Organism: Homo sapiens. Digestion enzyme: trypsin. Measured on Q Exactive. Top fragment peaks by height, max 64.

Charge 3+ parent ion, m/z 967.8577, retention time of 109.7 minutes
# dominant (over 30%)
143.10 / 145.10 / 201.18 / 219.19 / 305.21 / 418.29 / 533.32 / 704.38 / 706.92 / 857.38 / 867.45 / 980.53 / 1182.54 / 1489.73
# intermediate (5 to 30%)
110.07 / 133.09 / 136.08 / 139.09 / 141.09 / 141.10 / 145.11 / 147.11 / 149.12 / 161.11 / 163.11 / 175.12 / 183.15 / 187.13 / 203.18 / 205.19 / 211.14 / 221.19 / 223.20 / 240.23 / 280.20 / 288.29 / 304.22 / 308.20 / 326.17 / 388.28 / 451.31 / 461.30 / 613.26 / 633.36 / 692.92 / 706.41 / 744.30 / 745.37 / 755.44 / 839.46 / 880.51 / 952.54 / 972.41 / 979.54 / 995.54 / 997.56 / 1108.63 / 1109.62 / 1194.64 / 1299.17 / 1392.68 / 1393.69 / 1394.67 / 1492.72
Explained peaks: 175.12 is y1, 613.26 is y4, 744.30 is y5, 857.38 is y6, 972.41 is y7, 1182.54 is y9, 1392.68 is y11, 1489.73 is y12, 745.37 is y12^2, 418.29 is b1, 533.32 is b2, 704.38 is b4, 867.45 is b5, 980.53 is b6, 706.92 is b7^2, 755.44 is b8^2, 839.46 is a5, 952.54 is a6, 183.15 is internal PI-CO, 211.14 is internal PI, 308.20 is internal PPI, 326.17 is internal PLD, 633.36 is internal PPIPLD, 136.08 is imm Y, 1393.69 is y11+i
Possible sequences:
- (+304.21)-LDGNYLK(+304.21)PPIPLDLMMC(+57.02)FR, probability 0.99
Monoisotopic mass: 2900.5576 Da
Precursor mass error: -2.2 ppm
Explained intensity: 55%
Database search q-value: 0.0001
Source protein: Prolargin (PRELP, P51888)
Position in protein: 357-375
Measured neutral mass: 2900.551 Da
Order not fixed by the main ion series: G3-N4, P9-I10, P11-L12, M16-F18